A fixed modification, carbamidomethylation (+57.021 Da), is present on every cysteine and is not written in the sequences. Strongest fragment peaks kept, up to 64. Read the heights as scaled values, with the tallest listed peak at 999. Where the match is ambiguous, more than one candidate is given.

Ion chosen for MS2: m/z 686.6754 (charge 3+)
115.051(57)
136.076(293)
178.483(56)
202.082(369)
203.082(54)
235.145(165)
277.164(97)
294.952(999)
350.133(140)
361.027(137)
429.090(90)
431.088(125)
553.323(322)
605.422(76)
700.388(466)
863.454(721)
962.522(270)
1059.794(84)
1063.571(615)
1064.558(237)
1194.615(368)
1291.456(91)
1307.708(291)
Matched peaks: 553.323 = y4, 277.164 = y4++, 700.388 = y5, 863.454 = y6, 962.522 = y7, 1063.571 = y8, 1194.615 = y9, 1307.708 = y10, 202.082 = b2, 350.133 = int GEY, 136.076 = immonium Y
Peptide candidates:
* SNTGEYVIMTVYFHLQR (99%)
Modified residues: none
Elemental formula: C93H140N24O27S
Calculated monoisotopic mass: 2057.0040 Da
Matched intensity: 65%
Protein match: Gamma-aminobutyric acid receptor subunit alpha-6 (GABRA6, Q16445)

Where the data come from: Organism(s): Homo sapiens. Cleaved with trypsin. The data were collected using HCD fragmentation.